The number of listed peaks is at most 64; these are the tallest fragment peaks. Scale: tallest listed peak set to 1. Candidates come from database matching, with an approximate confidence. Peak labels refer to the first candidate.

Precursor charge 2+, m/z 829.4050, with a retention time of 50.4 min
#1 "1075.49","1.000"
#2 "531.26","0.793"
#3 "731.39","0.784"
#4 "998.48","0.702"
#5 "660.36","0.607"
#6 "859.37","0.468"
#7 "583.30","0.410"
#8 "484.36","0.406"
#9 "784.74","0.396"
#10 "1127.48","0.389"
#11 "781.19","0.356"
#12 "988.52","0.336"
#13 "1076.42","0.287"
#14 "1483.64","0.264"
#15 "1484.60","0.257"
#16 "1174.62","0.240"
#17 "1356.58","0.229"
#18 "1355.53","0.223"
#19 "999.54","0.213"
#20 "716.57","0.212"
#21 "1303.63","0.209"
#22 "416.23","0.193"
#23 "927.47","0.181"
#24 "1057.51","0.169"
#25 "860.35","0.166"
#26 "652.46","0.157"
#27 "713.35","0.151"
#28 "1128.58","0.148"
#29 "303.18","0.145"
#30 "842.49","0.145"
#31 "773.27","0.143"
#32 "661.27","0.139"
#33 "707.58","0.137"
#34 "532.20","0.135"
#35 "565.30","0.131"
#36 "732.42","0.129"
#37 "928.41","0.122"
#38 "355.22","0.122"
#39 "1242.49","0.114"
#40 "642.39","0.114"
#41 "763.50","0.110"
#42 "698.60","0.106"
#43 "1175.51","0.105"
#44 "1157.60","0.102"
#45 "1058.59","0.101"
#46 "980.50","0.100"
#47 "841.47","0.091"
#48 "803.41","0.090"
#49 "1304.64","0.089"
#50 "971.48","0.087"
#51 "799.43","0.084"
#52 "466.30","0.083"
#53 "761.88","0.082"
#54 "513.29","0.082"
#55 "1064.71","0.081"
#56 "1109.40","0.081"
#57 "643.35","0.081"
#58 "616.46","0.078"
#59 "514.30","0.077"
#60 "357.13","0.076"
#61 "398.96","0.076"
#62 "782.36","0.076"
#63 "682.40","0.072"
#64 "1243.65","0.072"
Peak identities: 1075.49 = y9, 531.26 = y4, 731.39 = y6, 998.48 = b9, 660.36 = y5, 859.37 = y7, 583.30 = b5, 484.36 = b4, 1127.48 = b10, 988.52 = y8, 1076.42 = y9 isotope, 1483.64 = b13, 1484.60 = b13 isotope, 1174.62 = y10, 1356.58 = b12 isotope, 1355.53 = b12, 999.54 = b9 isotope, 716.57 = y12++, 1303.63 = y11, 416.23 = y3, 927.47 = b8, 1057.51 = y9-H2O, 860.35 = y7 isotope, 652.46 = y11++ or b6-H2O, 713.35 = y6-H2O, 1128.58 = b10 isotope, 303.18 = y2, 661.27 = y5 isotope, 532.20 = y4 isotope, 565.30 = b5-H2O, 732.42 = y6 isotope, 928.41 = b8 isotope, 355.22 = b3, 1242.49 = b11, 642.39 = a6, 1175.51 = y10 isotope, 1058.59 = y9-H2O isotope, 980.50 = b9-H2O, 1304.64 = y11 isotope, 971.48 = y8-NH3, 799.43 = b7, 466.30 = b4-H2O, 513.29 = y4-H2O, 1243.65 = b11 isotope
Interpretation: [Acetyl]-ALQEVSEQAEDLQR 90%
PTMs: acetylation on the N-terminus; Molecular formula: C68H112N20O28; Calculated mass: 1656.7955 Da; Matched intensity: 82%; Bond coverage: 12 of 13; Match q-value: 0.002; Protein's organism: Trypanosoma cruzi; Precursor neutral mass: 1656.795 Da

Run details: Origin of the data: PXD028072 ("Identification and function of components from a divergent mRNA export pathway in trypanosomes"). The biological source of the sample is Trypanosoma cruzi Dm28c. Sample conditions: strain: Dm28c; genotype: wild type. Digestion: trypsin. Run on LTQ Orbitrap XL ETD. MS2 resolution: low (0.5 m/z tolerance).